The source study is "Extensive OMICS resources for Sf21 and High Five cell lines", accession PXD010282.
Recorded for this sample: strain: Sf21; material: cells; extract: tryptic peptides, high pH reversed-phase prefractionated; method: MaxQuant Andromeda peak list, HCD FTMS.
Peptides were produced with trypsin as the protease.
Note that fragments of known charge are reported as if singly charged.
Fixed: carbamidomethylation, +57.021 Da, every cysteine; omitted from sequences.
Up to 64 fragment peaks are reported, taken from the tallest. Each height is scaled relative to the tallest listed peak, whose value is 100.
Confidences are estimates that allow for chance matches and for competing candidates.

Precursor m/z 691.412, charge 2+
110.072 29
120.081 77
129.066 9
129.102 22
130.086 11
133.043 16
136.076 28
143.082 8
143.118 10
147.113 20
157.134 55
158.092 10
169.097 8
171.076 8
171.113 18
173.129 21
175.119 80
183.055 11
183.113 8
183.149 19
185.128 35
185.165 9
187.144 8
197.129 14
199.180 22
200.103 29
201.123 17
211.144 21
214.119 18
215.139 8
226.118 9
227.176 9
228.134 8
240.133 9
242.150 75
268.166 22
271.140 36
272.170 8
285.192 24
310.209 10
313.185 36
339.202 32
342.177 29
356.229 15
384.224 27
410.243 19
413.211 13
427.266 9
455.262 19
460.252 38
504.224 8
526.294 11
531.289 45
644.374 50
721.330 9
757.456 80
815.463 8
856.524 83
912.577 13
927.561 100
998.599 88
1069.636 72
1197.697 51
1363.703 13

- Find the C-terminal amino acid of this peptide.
  Arginine [R].

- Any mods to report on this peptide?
  No.

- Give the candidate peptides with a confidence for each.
  1. ALGAAAAVLLAGVER (99%)

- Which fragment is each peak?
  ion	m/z
y1	175.119
y4	460.252
y5	531.289
y6	644.374
y7	757.456
y8	856.524
y9	927.561
y10	998.599
y11	1069.636
y13	1197.697
b2	185.128
b3	242.150
b4	313.185
b5	384.224
b6	455.262
b7	526.294
y1-NH3	158.092
a2	157.134
a4	285.192
a5	356.229
a6	427.266
int. GA	129.066
int. AA	143.082
int. LG-CO	143.118
int. LG	171.113
int. LL-CO	199.180
int. GAA	200.103
int. AAA	214.119
int. LL	227.176
int. AGV	228.134
int. GAAA	271.140

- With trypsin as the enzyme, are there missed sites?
  Missed sites: 0.

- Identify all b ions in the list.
  b2, b3, b4, b5, b6 and b7.